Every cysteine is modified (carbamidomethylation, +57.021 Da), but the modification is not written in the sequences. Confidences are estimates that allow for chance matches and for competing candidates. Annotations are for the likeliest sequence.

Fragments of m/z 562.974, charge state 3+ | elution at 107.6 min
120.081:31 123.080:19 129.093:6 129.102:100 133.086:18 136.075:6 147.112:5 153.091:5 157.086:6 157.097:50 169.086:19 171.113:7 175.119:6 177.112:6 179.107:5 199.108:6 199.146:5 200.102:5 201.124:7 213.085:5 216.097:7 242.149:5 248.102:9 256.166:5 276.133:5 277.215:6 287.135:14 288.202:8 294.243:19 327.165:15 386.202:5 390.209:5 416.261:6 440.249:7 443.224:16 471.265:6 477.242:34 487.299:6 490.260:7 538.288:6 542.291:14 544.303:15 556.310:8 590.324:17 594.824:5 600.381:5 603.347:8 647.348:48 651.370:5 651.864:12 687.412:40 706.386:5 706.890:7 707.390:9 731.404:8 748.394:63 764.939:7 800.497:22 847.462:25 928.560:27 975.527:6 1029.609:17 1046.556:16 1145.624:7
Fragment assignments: y1 +R at 175.119 | y3 +QS at 390.209 | y4 +S at 477.242 | y5 +I at 590.324 | y6 +G at 647.348 | y7 +T at 748.394 | y8 +V at 847.462 | y9 +Q at 975.527 | y10 +A at 1046.556 | y11 +V at 1145.624 | b1 +[+43.0058]-I at 157.097 | b4 +SQA at 443.224 | b5 +V at 542.291 | a1 at 129.102 | internal-AV at 171.113 | internal-VV at 199.146 | internal-QA at 200.102 | internal-VT at 201.124 | internal-SQ at 216.097 | internal-SQA at 287.135 | internal-SQAV at 386.202
Peptide call: [+43.0058]-ISQAVVAQVTGISQSR
Conf.: secure, 99%
PTMs: carbamylation on the N-terminus
Chemical formula: C70H123N23O25
Calculated mass: 1685.9060 Da
Share of listed intensity explained: 51%
Cleavages seen: 12 of 15
Organism: Homo sapiens

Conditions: The sample under study is from Homo sapiens. Conditions of this sample: strain: U2OS; treatment: untreated; time: 0 h; extract: His10-SUMO-2 conjugate purification (denaturing). The digesting enzyme was trypsin. Tandem mass spectra were obtained by HCD.